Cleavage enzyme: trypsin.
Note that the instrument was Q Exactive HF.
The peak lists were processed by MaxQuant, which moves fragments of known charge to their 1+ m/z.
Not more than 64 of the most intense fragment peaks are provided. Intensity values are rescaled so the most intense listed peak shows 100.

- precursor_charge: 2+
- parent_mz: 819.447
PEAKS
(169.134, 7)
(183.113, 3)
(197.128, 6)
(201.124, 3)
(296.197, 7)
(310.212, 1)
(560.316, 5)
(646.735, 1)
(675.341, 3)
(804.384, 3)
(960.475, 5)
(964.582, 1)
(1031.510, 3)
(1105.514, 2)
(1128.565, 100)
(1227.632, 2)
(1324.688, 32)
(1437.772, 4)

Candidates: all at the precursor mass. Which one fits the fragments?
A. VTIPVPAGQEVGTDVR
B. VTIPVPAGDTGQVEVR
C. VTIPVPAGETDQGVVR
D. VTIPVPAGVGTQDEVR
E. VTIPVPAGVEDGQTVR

The answer is E, VTIPVPAGVEDGQTVR. Per candidate, the matched b and y ions number 7 for A, 7 for B, 7 for C, 8 for D and 10 for E.

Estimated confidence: confident
Peak labels: 169.134 -> internal-PV-CO, 183.113 -> b2-H2O, 197.128 -> internal-PV, 201.124 -> b2, 296.197 -> b3-H2O, 310.212 -> internal-IPV, 560.316 -> y5, 675.341 -> y6, 804.384 -> y7, 960.475 -> y9, 1031.510 -> y10, 1128.565 -> y11, 1227.632 -> y12, 1324.688 -> y13, 1437.772 -> y14